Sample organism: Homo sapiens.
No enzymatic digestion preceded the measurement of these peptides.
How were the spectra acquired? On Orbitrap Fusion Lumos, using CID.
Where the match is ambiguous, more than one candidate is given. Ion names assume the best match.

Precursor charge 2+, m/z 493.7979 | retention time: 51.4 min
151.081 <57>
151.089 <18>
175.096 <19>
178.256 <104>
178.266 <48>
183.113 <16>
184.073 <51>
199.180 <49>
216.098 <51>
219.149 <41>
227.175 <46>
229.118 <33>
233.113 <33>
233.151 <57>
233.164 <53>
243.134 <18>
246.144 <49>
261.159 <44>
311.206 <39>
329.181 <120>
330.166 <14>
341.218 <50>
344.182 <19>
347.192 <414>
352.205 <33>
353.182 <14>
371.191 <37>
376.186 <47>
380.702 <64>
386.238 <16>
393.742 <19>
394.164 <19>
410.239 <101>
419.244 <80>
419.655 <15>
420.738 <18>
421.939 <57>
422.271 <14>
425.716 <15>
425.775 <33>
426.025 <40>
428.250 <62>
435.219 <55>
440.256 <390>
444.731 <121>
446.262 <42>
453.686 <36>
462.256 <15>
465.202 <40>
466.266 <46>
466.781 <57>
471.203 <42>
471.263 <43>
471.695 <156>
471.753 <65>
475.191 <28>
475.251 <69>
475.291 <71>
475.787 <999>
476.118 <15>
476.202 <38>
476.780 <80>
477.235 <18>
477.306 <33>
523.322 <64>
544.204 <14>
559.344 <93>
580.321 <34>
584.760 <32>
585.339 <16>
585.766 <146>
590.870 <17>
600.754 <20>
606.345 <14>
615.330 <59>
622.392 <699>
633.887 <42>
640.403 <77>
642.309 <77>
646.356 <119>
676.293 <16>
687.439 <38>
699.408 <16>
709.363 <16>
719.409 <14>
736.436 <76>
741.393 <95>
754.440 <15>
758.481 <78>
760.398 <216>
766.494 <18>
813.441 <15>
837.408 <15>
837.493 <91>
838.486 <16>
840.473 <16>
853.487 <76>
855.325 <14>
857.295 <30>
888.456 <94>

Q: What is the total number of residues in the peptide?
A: Residues: 9.

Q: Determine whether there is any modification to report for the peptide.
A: No, none.

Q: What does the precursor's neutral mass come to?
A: M = (m/z − 1.00728) × 2 = 985.581 Da.

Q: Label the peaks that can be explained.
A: 233.15: y(2); 347.19: y(3); 446.26: y(4); 559.34: y(5); 687.44: y(6); 758.48: y(7); 229.12: b(2); 428.25: b(4); 640.40: b(6); 754.44: b(7); 329.18: y(3)-H2O; 330.17: y(3)-NH3; 410.24: b(4)-H2O; 523.32: b(5)-H2O; 622.39: b(6)-H2O; 736.44: b(7)-H2O; 419.24: b(8)-H2O++

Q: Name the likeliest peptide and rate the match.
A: EVAKLVNTL - high, 99%

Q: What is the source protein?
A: Pogo transposable element with ZNF domain (POGZ, Q7Z3K3), residues 316 to 324.

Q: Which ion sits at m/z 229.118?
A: m/z 229.118 is assigned as b(2), that is, the first 2 residues (EV), charge 1+.

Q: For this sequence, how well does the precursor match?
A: The m/z should be 493.7977 in theory, so the error is +0.5 ppm.

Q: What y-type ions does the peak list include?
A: y2, y3, y4, y5, y6 and y7.